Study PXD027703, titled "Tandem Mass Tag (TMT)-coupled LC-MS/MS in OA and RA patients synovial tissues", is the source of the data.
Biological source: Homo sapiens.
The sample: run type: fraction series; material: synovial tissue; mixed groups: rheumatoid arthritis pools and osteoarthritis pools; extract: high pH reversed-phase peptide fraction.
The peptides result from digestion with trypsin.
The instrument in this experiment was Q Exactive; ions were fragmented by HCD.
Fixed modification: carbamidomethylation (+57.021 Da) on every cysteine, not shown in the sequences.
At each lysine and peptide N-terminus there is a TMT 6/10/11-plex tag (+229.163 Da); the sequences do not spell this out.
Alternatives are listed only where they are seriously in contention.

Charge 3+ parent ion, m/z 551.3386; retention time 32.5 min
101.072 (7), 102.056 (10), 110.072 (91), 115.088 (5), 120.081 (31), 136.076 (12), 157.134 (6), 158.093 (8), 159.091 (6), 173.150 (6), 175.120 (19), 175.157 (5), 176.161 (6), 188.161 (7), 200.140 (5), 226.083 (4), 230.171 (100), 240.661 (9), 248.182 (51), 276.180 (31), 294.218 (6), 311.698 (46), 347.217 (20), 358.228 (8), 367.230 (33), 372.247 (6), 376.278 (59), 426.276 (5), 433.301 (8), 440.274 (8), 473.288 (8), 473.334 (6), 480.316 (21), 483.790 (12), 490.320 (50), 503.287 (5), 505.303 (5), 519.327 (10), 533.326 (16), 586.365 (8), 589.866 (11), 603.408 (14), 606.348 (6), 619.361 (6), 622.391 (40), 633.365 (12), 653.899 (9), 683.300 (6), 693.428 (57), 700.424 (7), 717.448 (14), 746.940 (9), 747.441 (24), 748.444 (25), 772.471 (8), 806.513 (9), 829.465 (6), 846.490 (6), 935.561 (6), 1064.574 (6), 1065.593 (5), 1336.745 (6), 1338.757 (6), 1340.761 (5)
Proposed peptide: HLAAALENLNK - 99%
Formula: C68[13C]8H128N18[15N]2O20
Calculated monoisotopic mass: 1650.9823 Da
Error: +7.1 ppm
Explained intensity: 60%
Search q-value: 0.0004
Source protein: WASH complex subunit 5 (WASHC5, Q12768)
Assignments:
ion	m/z
y1+	376.28
y2+	490.32
y3+	603.41
y4+	717.45
y5+	846.49
b1+	367.23
b2+	480.32
b2++	240.66
b3++	276.18
b4+	622.39
b4++	311.70
b5+	693.43
b5++	347.22
b6+	806.51
b7+	935.56
y4-NH3+	700.42
y5-NH3+	829.47
E immonium	102.06
H immonium	110.07
tag ion	230.17